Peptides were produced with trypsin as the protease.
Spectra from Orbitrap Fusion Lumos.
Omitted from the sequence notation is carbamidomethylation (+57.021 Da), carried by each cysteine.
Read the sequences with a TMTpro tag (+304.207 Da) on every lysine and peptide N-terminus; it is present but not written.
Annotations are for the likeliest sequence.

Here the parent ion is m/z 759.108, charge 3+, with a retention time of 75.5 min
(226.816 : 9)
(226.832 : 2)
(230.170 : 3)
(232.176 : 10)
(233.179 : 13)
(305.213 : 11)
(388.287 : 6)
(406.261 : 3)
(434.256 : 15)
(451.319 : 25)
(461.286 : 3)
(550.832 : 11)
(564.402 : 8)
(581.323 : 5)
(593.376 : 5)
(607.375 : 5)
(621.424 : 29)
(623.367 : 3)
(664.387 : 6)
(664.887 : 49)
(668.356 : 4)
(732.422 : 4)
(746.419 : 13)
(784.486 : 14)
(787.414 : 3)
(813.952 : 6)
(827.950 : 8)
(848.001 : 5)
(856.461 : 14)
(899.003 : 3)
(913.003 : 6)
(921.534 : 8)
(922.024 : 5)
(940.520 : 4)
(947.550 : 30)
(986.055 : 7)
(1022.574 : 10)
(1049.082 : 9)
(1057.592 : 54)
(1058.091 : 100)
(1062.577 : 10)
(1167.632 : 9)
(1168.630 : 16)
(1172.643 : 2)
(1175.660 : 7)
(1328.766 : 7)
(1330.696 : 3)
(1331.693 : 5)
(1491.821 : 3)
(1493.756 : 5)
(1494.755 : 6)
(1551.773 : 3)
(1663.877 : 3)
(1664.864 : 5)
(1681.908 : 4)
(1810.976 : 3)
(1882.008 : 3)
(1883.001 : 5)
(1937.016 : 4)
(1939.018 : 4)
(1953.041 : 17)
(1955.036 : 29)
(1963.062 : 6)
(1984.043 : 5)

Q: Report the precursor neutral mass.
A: Computed: 2274.302 Da. Method: (m/z − 1.00728) × 3.

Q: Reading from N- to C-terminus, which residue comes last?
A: Lysine, written K.

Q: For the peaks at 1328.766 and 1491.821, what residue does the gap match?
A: A gap of 163.055 fits tyrosine (Y), residue mass 163.063.

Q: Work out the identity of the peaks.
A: y1+ 451.319 | y2+ 564.402 | y3+ 621.424 | y4+ 784.486 | y5+ 947.550 | y6+ 1062.577 | y7+ 1175.660 | y9++ 848.001 | y10++ 921.534 | b1+ 434.256 | b2+ 581.323 | b3+ 668.356 | b4++ 550.832 | b5++ 607.375 | b6+ 1328.766 | b6++ 664.887 | b7+ 1491.821 | b7++ 746.419 | b8++ 827.950 | b9++ 856.461 | b10++ 913.003 | a1+ 406.261 | cleaved tag 305.213

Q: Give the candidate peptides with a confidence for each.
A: EFSKLDYYGLK
Certainty: 0.99

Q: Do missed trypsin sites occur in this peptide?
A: Count: 1. Location: after K4.

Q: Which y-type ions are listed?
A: y1, y2, y3, y4, y5, y6, y7, y9 and y10.